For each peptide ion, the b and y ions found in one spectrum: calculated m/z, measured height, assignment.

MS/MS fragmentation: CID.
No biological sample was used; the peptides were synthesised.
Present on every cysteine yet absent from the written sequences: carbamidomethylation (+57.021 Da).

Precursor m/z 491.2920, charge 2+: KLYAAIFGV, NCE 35
175.108/240 "y2"
242.186/28 "b2"
322.176/797 "y3"
330.708/4 "b6++"
404.242/46 "b7++"
405.250/147 "b3"
432.753/277 "b8++"
435.260/540 "y4"
476.287/190 "b4"
506.297/128 "y5"
547.324/582 "b5"
577.334/98 "y6"
660.408/1000 "b6"
740.398/61 "y7"
807.476/639 "b7"
853.482/2 "y8"
864.498/284 "b8"

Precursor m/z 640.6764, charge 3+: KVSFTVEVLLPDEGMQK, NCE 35
203.610/1 "y3++"
228.171/6 "b2"
232.120/1 "y4++"
275.171/6 "y2"
282.163/5 "b5++"
315.203/3 "b3"
354.155/3 "y6++"
396.219/7 "b7++"
402.681/377 "y7++"
406.212/25 "y3"
445.753/61 "b8++"
459.223/107 "y8++"
462.271/18 "b4"
463.233/33 "y4"
502.295/222 "b9++"
515.766/25 "y9++"
558.837/546 "b10++"
563.319/197 "b5"
565.300/38 "y10++"
592.276/37 "y5"
607.363/22 "b11++"
629.821/25 "y11++"
662.387/40 "b6"
679.355/9 "y12++"
707.303/29 "y6"
729.398/29 "b13++"
791.430/40 "b7"
803.413/11 "y14++"
804.356/1000 "y7"
823.429/41 "b15++"
846.929/32 "y15++"
887.458/46 "b16++"
890.498/73 "b8"
917.440/107 "y8"
1003.582/121 "b9"
1030.524/25 "y9"
1116.666/124 "b10"
1129.592/1 "y10"
1258.635/1 "y11"
1645.851/1 "b15"

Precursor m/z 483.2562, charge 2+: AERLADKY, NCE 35
182.081/174 "y1"
201.087/31 "b2"
235.640/1 "b4++"
271.158/1 "b5++"
305.166/2 "y5++"
310.176/208 "y2"
328.672/13 "b6++"
357.188/67 "b3"
383.216/101 "y6++"
392.719/271 "b7++"
425.203/57 "y3"
447.738/15 "y7++"
470.272/76 "b4"
496.240/11 "y4"
541.309/335 "b5"
609.324/29 "y5"
656.336/1000 "b6"
765.425/16 "y6"
784.431/392 "b7"
894.468/2 "y7"